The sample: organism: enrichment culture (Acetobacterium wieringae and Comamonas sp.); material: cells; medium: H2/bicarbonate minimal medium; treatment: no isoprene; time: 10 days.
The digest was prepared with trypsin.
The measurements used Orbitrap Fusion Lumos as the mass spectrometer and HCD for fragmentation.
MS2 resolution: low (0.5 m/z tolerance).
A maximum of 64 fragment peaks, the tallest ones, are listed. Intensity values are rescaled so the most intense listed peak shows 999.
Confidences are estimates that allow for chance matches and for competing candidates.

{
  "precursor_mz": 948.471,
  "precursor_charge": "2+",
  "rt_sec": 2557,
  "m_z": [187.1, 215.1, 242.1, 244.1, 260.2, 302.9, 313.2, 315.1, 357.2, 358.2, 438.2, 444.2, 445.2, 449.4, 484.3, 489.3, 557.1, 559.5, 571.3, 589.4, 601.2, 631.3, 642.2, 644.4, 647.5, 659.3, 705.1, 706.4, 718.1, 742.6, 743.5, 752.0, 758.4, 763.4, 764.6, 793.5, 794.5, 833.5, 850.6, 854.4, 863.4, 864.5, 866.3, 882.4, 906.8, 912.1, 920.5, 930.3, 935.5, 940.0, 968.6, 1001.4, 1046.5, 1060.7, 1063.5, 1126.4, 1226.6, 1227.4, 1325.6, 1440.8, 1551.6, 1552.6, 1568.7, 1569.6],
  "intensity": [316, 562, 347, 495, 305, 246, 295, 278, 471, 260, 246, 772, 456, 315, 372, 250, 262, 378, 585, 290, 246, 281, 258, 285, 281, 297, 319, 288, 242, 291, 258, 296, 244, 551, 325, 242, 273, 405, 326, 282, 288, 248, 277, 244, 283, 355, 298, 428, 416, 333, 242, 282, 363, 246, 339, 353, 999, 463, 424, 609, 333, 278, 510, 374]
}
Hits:
1. DVIQDVYQATGFDPSKL: near certain
Calculated monoisotopic mass: 1894.9313 Da
Intensity explained: 42%
Bonds covered: 12 of 16
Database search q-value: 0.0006
Residues the ladder does not order: D1-V2, A9-T10, P14-S15, K16-L17
Fragment annotation:
a2: 187.1
b2: 215.1
y2-H2O: 242.1
y2: 260.2
b4-H2O: 438.2
y4: 444.2
y5: 559.5
b5: 571.3
a6: 642.2
y6: 706.4
y7: 763.4
y7 isotope: 764.6
b7: 833.5
y9: 935.5
y10: 1063.5
y11: 1226.6
y11 isotope: 1227.4
y12: 1325.6
y13: 1440.8
y14: 1568.7
y14 isotope: 1569.6